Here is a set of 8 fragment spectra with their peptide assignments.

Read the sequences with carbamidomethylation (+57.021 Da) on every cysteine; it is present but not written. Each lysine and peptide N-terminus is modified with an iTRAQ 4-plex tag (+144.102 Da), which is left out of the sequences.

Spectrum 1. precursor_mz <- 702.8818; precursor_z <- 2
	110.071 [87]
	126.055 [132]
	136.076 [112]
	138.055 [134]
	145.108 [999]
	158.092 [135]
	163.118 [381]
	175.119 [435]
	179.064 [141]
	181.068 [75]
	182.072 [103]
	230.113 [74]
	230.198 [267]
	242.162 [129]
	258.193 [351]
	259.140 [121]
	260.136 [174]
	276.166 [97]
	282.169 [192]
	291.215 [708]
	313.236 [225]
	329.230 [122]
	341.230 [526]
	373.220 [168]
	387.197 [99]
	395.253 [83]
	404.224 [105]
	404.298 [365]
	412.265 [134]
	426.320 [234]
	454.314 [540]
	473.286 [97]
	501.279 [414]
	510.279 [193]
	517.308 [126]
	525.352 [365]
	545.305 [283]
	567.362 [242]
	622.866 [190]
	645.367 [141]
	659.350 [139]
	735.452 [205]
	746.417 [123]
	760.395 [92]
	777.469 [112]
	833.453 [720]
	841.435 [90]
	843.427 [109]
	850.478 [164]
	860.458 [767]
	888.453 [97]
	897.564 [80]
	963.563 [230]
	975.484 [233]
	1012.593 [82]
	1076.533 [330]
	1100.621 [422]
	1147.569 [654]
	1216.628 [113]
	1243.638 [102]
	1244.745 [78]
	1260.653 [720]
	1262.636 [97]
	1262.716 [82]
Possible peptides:
* LATDNTQLQTR	99%
Theoretical neutral mass: 1403.7490 Da
Bonds covered: 10 of 10
Source protein: Nuclear mitotic apparatus protein 1 (Numa1, E9Q7G0)
Taxon: Mus musculus
Residues the ladder does not order: none
Peaks accounted for: 145.108 -> cleaved tag | 860.458 -> y7 | 1147.569 -> y10 | 175.119 -> y1 | 258.193 -> b1 | 1076.533 -> y9 | 545.305 -> b4 | 230.198 -> a1 | 975.484 -> y8 | 645.367 -> y5 | 659.350 -> b5 | 158.092 -> y1-NH3 | 412.265 -> b3-H2O | 517.308 -> y4 | 746.417 -> y6 | 329.230 -> b2 | 259.140 -> y2-NH3 | 843.427 -> y7-NH3 | 404.224 -> y3 | 387.197 -> y3-NH3 | 276.166 -> y2 | 888.453 -> b7 | 760.395 -> b6

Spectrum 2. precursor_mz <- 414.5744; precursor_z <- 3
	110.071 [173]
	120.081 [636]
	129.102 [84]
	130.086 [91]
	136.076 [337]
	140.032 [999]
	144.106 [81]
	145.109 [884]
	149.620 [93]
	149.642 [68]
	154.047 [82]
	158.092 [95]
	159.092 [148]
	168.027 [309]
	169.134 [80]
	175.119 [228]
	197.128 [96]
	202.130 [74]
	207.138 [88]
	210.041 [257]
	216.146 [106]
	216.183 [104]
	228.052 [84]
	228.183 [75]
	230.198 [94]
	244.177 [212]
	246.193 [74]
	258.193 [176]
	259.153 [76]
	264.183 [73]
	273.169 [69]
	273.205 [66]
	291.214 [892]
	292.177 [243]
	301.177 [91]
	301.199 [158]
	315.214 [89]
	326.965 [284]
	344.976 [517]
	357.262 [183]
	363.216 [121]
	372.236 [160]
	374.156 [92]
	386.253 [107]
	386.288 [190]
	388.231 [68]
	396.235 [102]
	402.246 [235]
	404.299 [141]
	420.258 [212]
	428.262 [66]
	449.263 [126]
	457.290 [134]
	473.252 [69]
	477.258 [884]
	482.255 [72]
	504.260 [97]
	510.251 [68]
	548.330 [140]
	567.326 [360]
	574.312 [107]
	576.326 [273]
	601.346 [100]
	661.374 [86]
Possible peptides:
* AFNVVFEK	99%
Theoretical neutral mass: 1240.7059 Da
Bonds covered: 7 of 7
Source protein: Dynein axonemal heavy chain 17 (Dnah17, Q69Z23)
Taxon: Mus musculus
Residues the ladder does not order: none
Peaks accounted for: 291.214 -> y1 | 145.109 -> cleaved tag | 477.258 -> b3 | 120.081 -> imm. F | 567.326 -> y3 | 576.326 -> b4 | 402.246 -> y2-H2O | 420.258 -> y2 | 548.330 -> a4 | 449.263 -> a3 | 363.216 -> b2 | 216.146 -> b1 | 273.205 -> y1-H2O

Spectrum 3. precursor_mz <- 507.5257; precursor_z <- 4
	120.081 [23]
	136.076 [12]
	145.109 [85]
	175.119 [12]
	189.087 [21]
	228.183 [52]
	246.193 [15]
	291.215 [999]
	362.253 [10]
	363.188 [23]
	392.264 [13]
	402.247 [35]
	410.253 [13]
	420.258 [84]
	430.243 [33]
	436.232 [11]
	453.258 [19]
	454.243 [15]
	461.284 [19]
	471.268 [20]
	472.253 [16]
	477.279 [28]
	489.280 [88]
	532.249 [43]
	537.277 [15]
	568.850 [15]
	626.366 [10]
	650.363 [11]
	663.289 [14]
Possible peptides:
* NASDMIDKLTLTFNR	90%
Theoretical neutral mass: 2026.0761 Da
Bonds covered: 8 of 14
Source protein: ATP synthase F(1) complex subunit gamma, mitochondrial (Atp5f1c, Q91VR2)
Taxon: Mus musculus
Residues the ladder does not order: N1-D4, K8-T10, F13-N14
Peaks accounted for: 145.109 -> cleaved tag | 532.249 -> b4 | 120.081 -> imm. F | 537.277 -> y4 | 568.850 -> y8++ | 663.289 -> b5 | 175.119 -> y1 | 436.232 -> y3 | 650.363 -> y5 | 626.366 -> y9++

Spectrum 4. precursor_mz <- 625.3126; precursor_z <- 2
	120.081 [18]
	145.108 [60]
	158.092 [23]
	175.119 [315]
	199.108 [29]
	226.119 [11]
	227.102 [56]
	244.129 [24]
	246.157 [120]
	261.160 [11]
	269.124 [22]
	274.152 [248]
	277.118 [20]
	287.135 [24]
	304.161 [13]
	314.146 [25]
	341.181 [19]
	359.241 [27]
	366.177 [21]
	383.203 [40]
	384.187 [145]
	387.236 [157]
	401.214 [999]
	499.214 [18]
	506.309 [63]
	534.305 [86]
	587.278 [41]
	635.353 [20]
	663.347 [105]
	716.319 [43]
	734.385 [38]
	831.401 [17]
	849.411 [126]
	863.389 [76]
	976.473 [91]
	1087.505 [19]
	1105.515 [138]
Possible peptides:
* ELFEADPER	99%
Theoretical neutral mass: 1248.6108 Da
Bonds covered: 8 of 8
Residues the ladder does not order: none
Peaks accounted for: 401.214 -> y3 | 175.119 -> y1 | 274.152 -> b1 | 387.236 -> b2 | 384.187 -> y3-NH3 | 849.411 -> b6 | 246.157 -> a1 | 663.347 -> b4 | 976.473 -> y8 | 534.305 -> b3 | 863.389 -> y7 | 506.309 -> a3 | 145.108 -> cleaved tag | 227.102 -> int(PE) | 716.319 -> y6 | 587.278 -> y5 | 383.203 -> y3-H2O | 734.385 -> b5 | 199.108 -> int(PE-CO) | 359.241 -> a2 | 287.135 -> y2-NH3 | 158.092 -> y1-NH3 | 277.118 -> int(FE) | 635.353 -> a4 | 499.214 -> y4-NH3 | 120.081 -> imm. F | 831.401 -> b6-H2O | 304.161 -> y2 | 261.160 -> int(LF)

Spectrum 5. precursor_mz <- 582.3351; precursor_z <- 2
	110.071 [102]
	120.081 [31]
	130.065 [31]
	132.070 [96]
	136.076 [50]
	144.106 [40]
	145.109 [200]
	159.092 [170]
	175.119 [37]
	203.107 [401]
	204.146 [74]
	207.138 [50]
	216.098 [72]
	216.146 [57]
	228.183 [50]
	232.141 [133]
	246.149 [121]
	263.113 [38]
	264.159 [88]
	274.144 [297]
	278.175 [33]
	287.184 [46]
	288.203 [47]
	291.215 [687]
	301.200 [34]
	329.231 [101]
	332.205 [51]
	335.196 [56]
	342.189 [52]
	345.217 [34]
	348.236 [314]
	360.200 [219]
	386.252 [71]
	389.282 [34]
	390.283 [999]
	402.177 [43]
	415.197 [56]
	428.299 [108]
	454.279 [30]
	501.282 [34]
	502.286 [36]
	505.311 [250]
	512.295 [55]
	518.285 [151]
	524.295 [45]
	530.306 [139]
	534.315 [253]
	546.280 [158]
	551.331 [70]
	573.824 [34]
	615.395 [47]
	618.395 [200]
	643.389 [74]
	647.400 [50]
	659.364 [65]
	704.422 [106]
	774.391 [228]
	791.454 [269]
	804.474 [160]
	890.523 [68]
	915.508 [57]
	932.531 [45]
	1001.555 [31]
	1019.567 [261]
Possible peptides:
* SQWLDVK	99%
Theoretical neutral mass: 1162.6590 Da
Bonds covered: 6 of 6
Source protein: Glutathione S-transferase Mu 5 (Gstm5, P48774)
Taxon: Mus musculus
Residues the ladder does not order: none
Peaks accounted for: 390.283 -> y2 | 291.215 -> y1 | 505.311 -> y3 | 774.391 -> b5 | 360.200 -> b2 | 618.395 -> y4 | 145.109 -> cleaved tag | 159.092 -> imm. W | 804.474 -> y5 | 546.280 -> b3 | 518.285 -> a3 | 232.141 -> b1 | 204.146 -> a1 | 659.364 -> b4 | 915.508 -> y6-NH3 | 415.197 -> int(WLD) | 342.189 -> b2-H2O | 332.205 -> a2 | 932.531 -> y6 | 573.824 -> p-NH3++

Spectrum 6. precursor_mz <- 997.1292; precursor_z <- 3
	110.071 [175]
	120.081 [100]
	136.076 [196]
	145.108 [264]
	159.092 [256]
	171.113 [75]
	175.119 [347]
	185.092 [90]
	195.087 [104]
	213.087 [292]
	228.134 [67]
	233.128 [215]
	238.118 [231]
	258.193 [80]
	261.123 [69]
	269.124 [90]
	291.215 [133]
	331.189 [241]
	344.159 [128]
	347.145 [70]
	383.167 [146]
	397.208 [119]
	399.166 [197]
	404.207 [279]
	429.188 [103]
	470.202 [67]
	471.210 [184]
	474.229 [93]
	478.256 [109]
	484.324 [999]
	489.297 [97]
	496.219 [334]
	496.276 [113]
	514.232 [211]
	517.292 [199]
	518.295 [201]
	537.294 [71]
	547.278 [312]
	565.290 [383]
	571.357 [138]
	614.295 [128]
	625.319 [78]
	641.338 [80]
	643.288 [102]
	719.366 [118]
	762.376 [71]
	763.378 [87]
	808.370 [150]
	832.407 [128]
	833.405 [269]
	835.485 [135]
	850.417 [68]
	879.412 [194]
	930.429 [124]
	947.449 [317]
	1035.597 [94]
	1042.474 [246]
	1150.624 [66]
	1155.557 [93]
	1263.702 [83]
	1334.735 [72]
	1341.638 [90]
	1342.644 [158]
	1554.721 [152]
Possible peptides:
* WFSPGNNPYTGAPDWLYAGHYFER	99%
Theoretical neutral mass: 2988.3742 Da
Bonds covered: 13 of 23
Source protein: Oxysterol-binding protein-related protein 2 (Osbpl2, Q8BX94)
Taxon: Mus musculus
Residues the ladder does not order: P4-G5, P8-D14, G19-H20, Y21-E23
Peaks accounted for: 565.290 -> b3 | 175.119 -> y1 | 947.449 -> b7 | 547.278 -> b3-H2O | 833.405 -> b6 | 145.108 -> cleaved tag | 159.092 -> imm. W | 1042.474 -> y8 | 331.189 -> b1 | 399.166 -> int(PDW) | 136.076 -> imm. Y | 879.412 -> y7 | 110.071 -> imm. H | 808.370 -> y6 | 383.167 -> int(PGNN) | 614.295 -> y4 | 930.429 -> b7-NH3 | 719.366 -> b5 | 478.256 -> b2 | 429.188 -> int(YAGH) | 643.288 -> int(PGNNPY) | 120.081 -> imm. F | 1155.557 -> y9 | 1341.638 -> y10 | 269.124 -> int(PGN) | 537.294 -> a3 | 470.202 -> int(APDW)

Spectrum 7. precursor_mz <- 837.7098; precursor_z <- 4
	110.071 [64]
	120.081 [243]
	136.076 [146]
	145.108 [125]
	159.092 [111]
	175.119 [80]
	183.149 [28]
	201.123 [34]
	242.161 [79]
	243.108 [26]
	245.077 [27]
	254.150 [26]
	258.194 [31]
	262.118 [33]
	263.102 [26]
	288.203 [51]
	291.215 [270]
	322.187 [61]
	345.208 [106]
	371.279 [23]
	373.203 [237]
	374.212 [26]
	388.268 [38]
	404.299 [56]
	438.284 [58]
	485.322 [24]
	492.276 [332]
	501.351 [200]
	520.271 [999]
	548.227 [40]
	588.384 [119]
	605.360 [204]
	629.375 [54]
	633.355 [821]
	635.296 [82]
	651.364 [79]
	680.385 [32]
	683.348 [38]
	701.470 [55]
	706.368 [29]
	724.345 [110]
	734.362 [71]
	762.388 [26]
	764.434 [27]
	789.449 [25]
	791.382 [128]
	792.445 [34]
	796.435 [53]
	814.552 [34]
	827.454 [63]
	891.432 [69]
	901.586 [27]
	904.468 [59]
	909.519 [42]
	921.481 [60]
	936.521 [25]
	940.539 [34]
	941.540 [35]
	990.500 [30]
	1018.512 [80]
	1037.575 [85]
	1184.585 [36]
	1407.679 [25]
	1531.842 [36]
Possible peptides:
* GSMGTGVGLGGFGGAGVGGITAVTVNQSLLSPLK	90%
Theoretical neutral mass: 3346.8162 Da
Bonds covered: 13 of 33
Source protein: Keratin, type II cytoskeletal 8 (Krt8, P11679)
Taxon: Mus musculus
Residues the ladder does not order: G1-G6, F12-G16, V17-Q27
Peaks accounted for: 291.215 -> y1 | 120.081 -> imm. F | 501.351 -> y3 | 791.382 -> b8 | 145.108 -> cleaved tag | 588.384 -> y4 | 635.296 -> b6 | 1018.512 -> b11 | 734.362 -> b7 | 904.468 -> b9 | 404.299 -> y2 | 701.470 -> y5 | 814.552 -> y6 | 262.118 -> int(GGF) | 706.368 -> a7 | 901.586 -> y7 | 243.108 -> int(GGAG) | 1407.679 -> b16

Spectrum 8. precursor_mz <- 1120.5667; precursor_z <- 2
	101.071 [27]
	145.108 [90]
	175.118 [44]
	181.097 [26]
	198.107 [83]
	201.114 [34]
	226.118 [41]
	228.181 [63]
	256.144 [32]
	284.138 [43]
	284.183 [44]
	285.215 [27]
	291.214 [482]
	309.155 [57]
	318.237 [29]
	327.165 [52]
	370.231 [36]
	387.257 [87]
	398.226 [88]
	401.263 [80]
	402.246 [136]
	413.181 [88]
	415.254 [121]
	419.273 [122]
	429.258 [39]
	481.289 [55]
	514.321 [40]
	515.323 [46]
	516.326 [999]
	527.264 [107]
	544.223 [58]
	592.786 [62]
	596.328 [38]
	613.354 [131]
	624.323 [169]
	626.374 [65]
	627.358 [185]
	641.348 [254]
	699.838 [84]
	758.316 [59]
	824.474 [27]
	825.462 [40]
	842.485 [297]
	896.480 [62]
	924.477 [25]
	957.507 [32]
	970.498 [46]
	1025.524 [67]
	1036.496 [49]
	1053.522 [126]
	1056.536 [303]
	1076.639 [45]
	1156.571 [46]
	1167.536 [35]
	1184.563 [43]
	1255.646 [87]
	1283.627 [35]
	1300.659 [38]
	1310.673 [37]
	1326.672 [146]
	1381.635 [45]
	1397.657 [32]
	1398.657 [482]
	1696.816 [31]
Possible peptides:
* RNPEPWEMVDPTQPQK	99%
Theoretical neutral mass: 2239.1299 Da
Bonds covered: 10 of 15
Source protein: Normal mucosa of esophagus-specific gene 1 protein (Nmes1, Q810Q5)
Taxon: Mus musculus
Residues the ladder does not order: R1-N2, P3-E4, P5-W6, P11-Q13
Peaks accounted for: 516.326 -> y3 | 291.214 -> y1 | 1398.657 -> b10 | 842.485 -> y6 | 641.348 -> b4 | 627.358 -> y4-NH3 | 624.323 -> b4-NH3 | 402.246 -> y2-NH3 | 613.354 -> a4 | 1053.522 -> b7 | 419.273 -> y2 | 415.254 -> b2 | 145.108 -> cleaved tag | 413.181 -> int(EPW) | 398.226 -> b2-NH3 | 387.257 -> a2 | 699.838 -> b10++ | 401.263 -> y2-H2O | 1025.524 -> a7 | 626.374 -> y4-H2O | 592.786 -> b8++ | 896.480 -> a6 | 758.316 -> int(PWEMVD) | 544.223 -> int(PWEM) | 309.155 -> int(PTQ-H2O) | 327.165 -> int(PTQ) | 1036.496 -> b7-NH3 | 1156.571 -> a8 | 1381.635 -> b10-NH3 | 1184.563 -> b8 | 284.138 -> int(PW) | 226.118 -> int(QP) | 825.462 -> y6-NH3 | 1167.536 -> b8-NH3 | 1283.627 -> b9 | 256.144 -> int(PW-CO) | 957.507 -> y7 | 101.071 -> imm. Q | 824.474 -> y6-H2O | 924.477 -> b6

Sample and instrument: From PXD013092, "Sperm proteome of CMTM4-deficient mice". Sample species: Mus musculus. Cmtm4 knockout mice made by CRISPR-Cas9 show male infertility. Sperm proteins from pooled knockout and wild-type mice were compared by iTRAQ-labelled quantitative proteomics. Sample conditions: material: sperm; itraq mix: Cmtm4 knockout and wild type. The protein sample was treated with trypsin for digestion. The measurements were made on Q Exactive.